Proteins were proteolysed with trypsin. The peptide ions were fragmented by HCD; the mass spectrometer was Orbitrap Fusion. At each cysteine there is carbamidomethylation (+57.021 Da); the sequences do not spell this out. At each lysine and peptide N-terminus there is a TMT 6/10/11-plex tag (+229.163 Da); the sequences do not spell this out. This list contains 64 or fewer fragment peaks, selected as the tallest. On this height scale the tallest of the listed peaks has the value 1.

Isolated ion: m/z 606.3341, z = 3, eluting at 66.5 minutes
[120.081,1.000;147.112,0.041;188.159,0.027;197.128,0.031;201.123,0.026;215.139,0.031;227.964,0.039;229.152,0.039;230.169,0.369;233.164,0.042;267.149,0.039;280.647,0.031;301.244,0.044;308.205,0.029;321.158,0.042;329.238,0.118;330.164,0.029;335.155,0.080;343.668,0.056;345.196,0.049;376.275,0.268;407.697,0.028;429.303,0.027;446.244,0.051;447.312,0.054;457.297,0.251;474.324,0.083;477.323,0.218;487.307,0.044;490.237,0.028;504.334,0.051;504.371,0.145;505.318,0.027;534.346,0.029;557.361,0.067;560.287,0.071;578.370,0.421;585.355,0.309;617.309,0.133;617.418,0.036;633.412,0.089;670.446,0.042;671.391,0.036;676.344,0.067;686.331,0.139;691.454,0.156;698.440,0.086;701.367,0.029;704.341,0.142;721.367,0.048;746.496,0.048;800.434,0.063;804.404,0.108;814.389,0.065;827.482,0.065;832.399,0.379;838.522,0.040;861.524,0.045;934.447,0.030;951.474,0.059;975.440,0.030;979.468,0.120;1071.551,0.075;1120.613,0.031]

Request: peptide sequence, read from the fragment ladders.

From precursor m/z 606.3341 and charge 3+, the neutral mass comes to 1815.980 Da.

From a start of water plus a proton (19.018), the y ions read from the C-terminal end:
y1 376.275: +357.257 = K(+229.16)
y2 477.323: +101.048 = T
y3 578.370: +101.047 = T
y4 691.454: +113.084 = L/I
y5 838.522: +147.068 = F
Whole peptide (MH+) minus the last y ion: 978.47 = residues not identified by this step

From a start of one proton (1.007), the b ions read from the N-terminal end:
b1 345.196: +344.189 = D with the terminal +229.16
b2 446.244: +101.048 = T
b3 560.287: +114.043 = N
b4 617.309: +57.022 = G
b5 704.341: +87.032 = S
b6 832.399: +128.058 = Q
b7 979.468: +147.069 = F

Calculated mass 1815.977 Da; matched peptide DTNGSQFFITTK. The mass differences alone cannot distinguish L from I.

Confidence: very strong, 99%
Assigned peaks:
* 376.28 = y1
* 477.32 = y2
* 578.37 = y3
* 691.45 = y4
* 838.52 = y5
* 345.20 = b1
* 446.24 = b2
* 560.29 = b3
* 617.31 = b4
* 704.34 = b5
* 832.40 = b6
* 979.47 = b7
* 686.33 = b5-H2O
* 814.39 = b6-H2O
* 676.34 = a5
* 804.40 = a6
* 951.47 = a7
* 197.13 = internal IT-H2O
* 215.14 = internal IT
* 120.08 = imm(F)
* 230.17 = whole tag